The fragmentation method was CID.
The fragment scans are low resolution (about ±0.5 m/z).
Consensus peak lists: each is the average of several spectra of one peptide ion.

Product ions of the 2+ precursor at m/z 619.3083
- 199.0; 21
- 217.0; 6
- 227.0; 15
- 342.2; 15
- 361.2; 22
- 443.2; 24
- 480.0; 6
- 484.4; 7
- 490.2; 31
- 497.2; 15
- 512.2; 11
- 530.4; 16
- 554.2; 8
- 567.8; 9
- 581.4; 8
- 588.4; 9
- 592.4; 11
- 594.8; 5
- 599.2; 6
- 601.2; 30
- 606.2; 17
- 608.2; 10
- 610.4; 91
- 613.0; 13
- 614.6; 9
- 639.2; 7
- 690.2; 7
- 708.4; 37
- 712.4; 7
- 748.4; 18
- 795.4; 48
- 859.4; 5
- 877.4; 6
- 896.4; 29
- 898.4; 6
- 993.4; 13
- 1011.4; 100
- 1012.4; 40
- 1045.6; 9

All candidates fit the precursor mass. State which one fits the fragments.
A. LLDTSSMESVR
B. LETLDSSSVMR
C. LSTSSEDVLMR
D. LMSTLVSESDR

A: LLDTSSMESVR.

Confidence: 99%
Annotated peaks: b3 = 342.2, y3 = 361.2, b4 = 443.2, y4 = 490.2, y9-H2O++ = 497.2, b5-H2O = 512.2, b5 = 530.4, b6-H2O = 599.2, prec-H2O++ = 610.4, y6-H2O = 690.2, y6 = 708.4, b7 = 748.4, y7 = 795.4, b8-H2O = 859.4, b8 = 877.4, y8 = 896.4, y9-H2O = 993.4, y9 = 1011.4, y9 isotope = 1012.4, b10-H2O = 1045.6